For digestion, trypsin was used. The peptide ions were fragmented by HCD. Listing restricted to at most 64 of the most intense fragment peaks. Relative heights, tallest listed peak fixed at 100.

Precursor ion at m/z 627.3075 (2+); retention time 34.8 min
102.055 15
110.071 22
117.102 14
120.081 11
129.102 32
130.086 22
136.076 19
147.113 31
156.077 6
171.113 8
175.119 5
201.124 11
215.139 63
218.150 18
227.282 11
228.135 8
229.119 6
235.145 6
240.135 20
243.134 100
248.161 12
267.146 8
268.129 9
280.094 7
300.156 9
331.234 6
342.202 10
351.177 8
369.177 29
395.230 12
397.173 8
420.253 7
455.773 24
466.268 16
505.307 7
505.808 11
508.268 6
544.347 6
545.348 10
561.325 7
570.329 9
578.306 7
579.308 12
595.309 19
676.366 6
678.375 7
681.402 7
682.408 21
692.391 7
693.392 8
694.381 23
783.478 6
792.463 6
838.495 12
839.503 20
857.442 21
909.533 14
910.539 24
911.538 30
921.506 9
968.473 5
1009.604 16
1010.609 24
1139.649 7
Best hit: VN[Ammonia-loss]AEYVEAFTK
Reliability: moderate
Peak annotations:
102.055 15 imm E
110.071 22 unassigned
117.102 14 unassigned
120.081 11 imm F
129.102 32 y1-H2O
130.086 22 y1-NH3
136.076 19 imm Y
147.113 31 y1
156.077 6 unassigned
171.113 8 unassigned
175.119 5 unassigned
201.124 11 unassigned
215.139 63 unassigned
218.150 18 unassigned
227.282 11 unassigned
228.135 8 unassigned
229.119 6 unassigned
235.145 6 unassigned
240.135 20 a3
243.134 100 unassigned
248.161 12 y2
267.146 8 unassigned
268.129 9 b3
280.094 7 unassigned
300.156 9 int VEA
331.234 6 unassigned
342.202 10 unassigned
351.177 8 unassigned
369.177 29 a4
395.230 12 y3
397.173 8 b4
420.253 7 unassigned
455.773 24 unassigned
466.268 16 y4
505.307 7 unassigned
505.808 11 unassigned
508.268 6 unassigned
544.347 6 unassigned
545.348 10 unassigned
561.325 7 unassigned
570.329 9 unassigned
578.306 7 unassigned
579.308 12 unassigned
595.309 19 y5
676.366 6 y6-H2O
678.375 7 unassigned
681.402 7 unassigned
682.408 21 unassigned
692.391 7 unassigned
693.392 8 unassigned
694.381 23 y6
783.478 6 unassigned
792.463 6 unassigned
838.495 12 unassigned
839.503 20 unassigned
857.442 21 y7
909.533 14 unassigned
910.539 24 unassigned
911.538 30 unassigned
921.506 9 unassigned
968.473 5 y8-H2O
1009.604 16 unassigned
1010.609 24 unassigned
1139.649 7 unassigned